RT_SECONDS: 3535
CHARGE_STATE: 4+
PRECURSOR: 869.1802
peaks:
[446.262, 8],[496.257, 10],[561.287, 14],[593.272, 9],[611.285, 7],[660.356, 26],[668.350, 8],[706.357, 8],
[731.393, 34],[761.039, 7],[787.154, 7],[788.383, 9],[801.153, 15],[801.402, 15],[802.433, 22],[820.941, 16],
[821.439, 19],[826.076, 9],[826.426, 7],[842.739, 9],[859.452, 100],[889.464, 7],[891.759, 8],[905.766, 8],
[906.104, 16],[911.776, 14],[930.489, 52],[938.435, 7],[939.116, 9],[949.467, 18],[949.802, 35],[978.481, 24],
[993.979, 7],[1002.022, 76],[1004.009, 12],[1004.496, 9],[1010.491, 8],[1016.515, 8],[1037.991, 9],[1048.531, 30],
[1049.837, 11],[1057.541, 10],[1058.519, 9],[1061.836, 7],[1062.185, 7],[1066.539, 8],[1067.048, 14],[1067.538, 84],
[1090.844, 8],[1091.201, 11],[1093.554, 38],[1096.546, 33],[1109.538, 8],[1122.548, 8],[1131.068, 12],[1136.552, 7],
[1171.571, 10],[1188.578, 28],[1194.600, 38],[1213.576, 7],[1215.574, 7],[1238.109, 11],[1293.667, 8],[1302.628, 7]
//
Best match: WSGPLSLQEVDEQ(deam)PQHPLHVTYAGAAVDELGK via the M+1 peak (prob. 55%); else WSGPLSLQ(deam)EVDEQ(deam)PQHPLHVTYAGAAVDELGK (prob. 25%)
A deamidated peptide is hard to tell from a heavier isotope of the unmodified one.
Source protein: Phosphatidylethanolamine-binding protein 1 (PEBP1, P30086)
Peak labels (best match): 446.262 (y4+); 561.287 (y5+); 660.356 (y6+); 668.350 (y19+++); 731.393 (y7+); 802.433 (y8+); 820.941 (y16++); 821.439 (y16++ 13C); 859.452 (y9+); 889.464 (y17++); 930.489 (y10+); 1002.022 (y19++); 1057.541 (y20-H2O++); 1066.539 (y20++); 1067.048 (y20++ 13C); 1093.554 (y11+); 1109.538 (b31+++); 1122.548 (y21-NH3++); 1131.068 (y21++); 1188.578 (y22++); 1194.600 (y12+); 1238.109 (y23++); 1293.667 (y13+); 1302.628 (y24++)

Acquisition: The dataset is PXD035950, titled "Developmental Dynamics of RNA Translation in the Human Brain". Sample organism: Homo sapiens. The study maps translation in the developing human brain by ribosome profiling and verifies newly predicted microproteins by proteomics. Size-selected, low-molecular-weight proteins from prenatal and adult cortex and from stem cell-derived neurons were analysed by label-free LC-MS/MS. Size-selected gel bands cut and in-gel trypsin digested; peptides extracted with acetonitrile/formic acid; nano reverse-phase C18 LC (2.6 µm beads, 30 cm) gradient; LTQ Orbitrap Velos Pro data-dependent MS/MS, label-free. Experimental condition: material: cerebral cortex; time: adult. The enzyme used for digestion was trypsin. Instrument: LTQ Orbitrap Velos; fragmentation: CID.